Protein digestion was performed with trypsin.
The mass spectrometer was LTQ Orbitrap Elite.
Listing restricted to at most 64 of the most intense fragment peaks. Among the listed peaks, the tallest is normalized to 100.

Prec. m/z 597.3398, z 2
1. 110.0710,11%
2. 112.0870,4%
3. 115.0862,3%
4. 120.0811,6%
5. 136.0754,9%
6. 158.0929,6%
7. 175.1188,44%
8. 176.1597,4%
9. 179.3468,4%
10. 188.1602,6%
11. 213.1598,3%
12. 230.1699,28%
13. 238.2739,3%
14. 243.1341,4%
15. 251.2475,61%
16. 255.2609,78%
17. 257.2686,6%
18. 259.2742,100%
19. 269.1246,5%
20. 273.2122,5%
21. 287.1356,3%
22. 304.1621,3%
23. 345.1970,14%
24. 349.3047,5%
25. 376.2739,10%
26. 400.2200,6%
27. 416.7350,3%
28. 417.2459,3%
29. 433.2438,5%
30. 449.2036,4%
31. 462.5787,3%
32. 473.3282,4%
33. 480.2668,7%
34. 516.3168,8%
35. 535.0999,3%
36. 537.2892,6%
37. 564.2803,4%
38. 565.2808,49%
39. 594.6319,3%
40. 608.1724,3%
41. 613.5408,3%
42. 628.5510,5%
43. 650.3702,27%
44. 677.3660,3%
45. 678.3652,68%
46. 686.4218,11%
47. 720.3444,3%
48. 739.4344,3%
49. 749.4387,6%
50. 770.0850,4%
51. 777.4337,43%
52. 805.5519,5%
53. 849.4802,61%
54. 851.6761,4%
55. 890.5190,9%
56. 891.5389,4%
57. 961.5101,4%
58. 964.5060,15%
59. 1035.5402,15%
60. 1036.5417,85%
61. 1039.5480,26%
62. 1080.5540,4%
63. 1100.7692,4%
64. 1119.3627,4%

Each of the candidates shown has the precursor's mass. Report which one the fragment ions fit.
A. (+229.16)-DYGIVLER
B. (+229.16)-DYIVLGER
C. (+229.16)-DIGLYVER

Option A. Ion types: b and y; matched: 11 for A, 6 for B and 5 for C.

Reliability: confident
Fragment ions: 112.0870 -> immonium R-NH3 | 136.0754 -> immonium Y | 158.0929 -> y1-NH3 | 175.1188 -> y1 | 230.1699 -> intact tag | 287.1356 -> y2-NH3 | 304.1621 -> y2 | 345.1970 -> b1 | 400.2200 -> y3-NH3 | 416.7350 -> y7-NH3(2+) | 417.2459 -> y3 | 433.2438 -> int(YGIV) | 480.2668 -> a2 | 516.3168 -> y4 | 537.2892 -> a3 | 565.2808 -> b3 | 650.3702 -> a4 | 678.3652 -> b4 | 686.4218 -> y6 | 749.4387 -> a5 | 777.4337 -> b5 | 849.4802 -> y7 | 890.5190 -> b6